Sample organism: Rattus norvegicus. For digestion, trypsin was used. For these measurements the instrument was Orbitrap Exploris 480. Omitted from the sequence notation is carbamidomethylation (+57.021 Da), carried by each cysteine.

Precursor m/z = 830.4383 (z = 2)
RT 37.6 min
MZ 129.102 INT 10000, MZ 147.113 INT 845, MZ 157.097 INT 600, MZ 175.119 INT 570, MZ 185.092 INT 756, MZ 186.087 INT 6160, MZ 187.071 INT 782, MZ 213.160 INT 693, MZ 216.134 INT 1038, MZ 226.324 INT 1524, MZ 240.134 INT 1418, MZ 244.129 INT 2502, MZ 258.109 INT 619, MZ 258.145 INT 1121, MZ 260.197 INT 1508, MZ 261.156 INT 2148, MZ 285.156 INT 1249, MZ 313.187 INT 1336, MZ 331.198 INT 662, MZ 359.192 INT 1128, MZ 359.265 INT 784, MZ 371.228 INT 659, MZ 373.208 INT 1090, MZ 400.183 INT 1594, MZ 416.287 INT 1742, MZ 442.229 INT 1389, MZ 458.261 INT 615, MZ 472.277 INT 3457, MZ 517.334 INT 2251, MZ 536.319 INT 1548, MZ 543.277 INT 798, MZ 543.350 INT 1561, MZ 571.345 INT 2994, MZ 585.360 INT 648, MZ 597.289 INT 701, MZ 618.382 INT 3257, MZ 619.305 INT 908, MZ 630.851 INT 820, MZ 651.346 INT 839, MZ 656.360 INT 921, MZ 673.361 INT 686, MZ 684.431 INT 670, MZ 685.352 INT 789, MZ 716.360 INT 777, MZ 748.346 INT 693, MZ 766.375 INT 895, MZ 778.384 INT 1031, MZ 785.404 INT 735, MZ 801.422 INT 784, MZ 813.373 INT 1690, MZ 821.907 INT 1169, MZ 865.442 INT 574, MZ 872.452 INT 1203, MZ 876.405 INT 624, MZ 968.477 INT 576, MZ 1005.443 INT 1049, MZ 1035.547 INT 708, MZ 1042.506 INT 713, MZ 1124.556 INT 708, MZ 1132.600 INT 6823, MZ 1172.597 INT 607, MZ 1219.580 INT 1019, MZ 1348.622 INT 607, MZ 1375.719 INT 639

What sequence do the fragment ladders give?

The precursor sits at m/z 830.4383 with charge 2+, so the neutral mass is 1658.862 Da.

Take water plus a proton (19.018) as the start and read the y series from the C-terminus:
y1 147.113: +128.095 = K
y2 261.156: +114.043 = N
y4 536.319: +275.163 = possibly F + K (order not shown)
y5 651.346: +115.027 = D
y6 766.375: +115.029 = D
y7 865.442: +99.067 = V
y9 1035.547: +170.105 = possibly A + V, or G + L/I (order not shown)
y10 1132.600: +97.053 = P
y12 1375.719: +243.119 = possibly D + K, or G + W, or R + S (order not shown)
What remains between the final y ion and the whole peptide (MH+)? 284.15 = possibly Q + R (order not shown)

b ions read from the N-terminal end; the starting point is a proton (1.007):
b2 186.087: +185.080 = possibly A + N, or G + Q (order not shown)
b3 285.156: +99.069 = V
b4 400.183: +115.027 = D
b ion 1124.556: +724.373 = unidentified residues

Between the cleavages of b 400.183 and y 1132.600, by the precursor mass: 128.09 = K

Sequence with mass gaps: <185.080>VDKP<170.105>VDD<275.163>NK.

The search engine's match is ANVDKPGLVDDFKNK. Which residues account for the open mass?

- AN: calculated 185.080, observed 185.080
- GL: calculated 170.106, observed 170.105
- FK: calculated 275.163, observed 275.163
Peptide mass: 1658.863 Da (calculated).

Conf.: 99%
What each peak is:
129.10  y1-18
1132.60  y10
186.09  b2
244.13  y2-17
261.16  y2
400.18  b4
536.32  y4
285.16  b3
766.38  y6
147.11  y1
651.35  y5
630.85  y11^2
1035.55  y9
1124.56  b11
597.29  internal-PGLVDD
1375.72  y12
865.44  y7